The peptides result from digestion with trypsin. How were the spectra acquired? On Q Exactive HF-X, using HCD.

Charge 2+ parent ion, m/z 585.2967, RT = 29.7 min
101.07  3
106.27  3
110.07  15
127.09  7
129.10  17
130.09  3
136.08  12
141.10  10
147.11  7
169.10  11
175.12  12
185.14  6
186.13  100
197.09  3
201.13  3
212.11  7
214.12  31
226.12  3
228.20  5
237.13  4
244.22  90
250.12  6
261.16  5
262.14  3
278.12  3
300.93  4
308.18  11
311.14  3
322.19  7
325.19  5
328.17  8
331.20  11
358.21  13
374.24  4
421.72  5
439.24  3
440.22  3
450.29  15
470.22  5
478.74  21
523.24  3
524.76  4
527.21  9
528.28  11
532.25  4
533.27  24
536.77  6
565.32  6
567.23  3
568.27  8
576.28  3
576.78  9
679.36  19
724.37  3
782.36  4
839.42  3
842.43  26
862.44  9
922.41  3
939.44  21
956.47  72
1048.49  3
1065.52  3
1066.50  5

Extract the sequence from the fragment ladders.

Precursor m/z 585.2967, charge 2+, neutral mass 1168.579 Da.

From a start of water plus a proton (19.018), the y ions read from the C-terminal end:
y1 175.12: +156.10 = R
y2 322.19: +147.07 = F
y3 450.29: +128.10 = K
y4 565.32: +115.03 = D
y5 679.36: +114.04 = N
y6 842.43: +163.07 = Y
y7 956.47: +114.04 = N
Mass difference, last y ion to MH+: 213.12 = perhaps G + R, or N + V (order unknown)

b ions, from the N-terminus, starting at a proton (1.007):
b2 214.12: +213.11 = perhaps G + R, or N + V (order unknown)
b3 328.17: +114.05 = N

Combined: [213.11]NYNDKFR. These steps give only the mass of each gap.

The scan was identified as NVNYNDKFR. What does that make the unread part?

Gap 213.11 -> NV (213.111)
The whole peptide comes to 1168.563 Da, against 1168.579 measured.

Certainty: 0.99
Marked peaks:
a2	186.13
y7	956.47
b2	214.12
y6	842.43
y7-NH3	939.44
y7++	478.74
y5	679.36
y3	450.29
y1	175.12
imm(Y)	136.08
y8++	528.28
parent-NH3++	576.78
b3	328.17
y2	322.19
internal NY-CO	250.12
y4	565.32
y6++	421.72
y7-NH3++	470.22
internal NY	278.12
b2-NH3	197.09
b3-NH3	311.14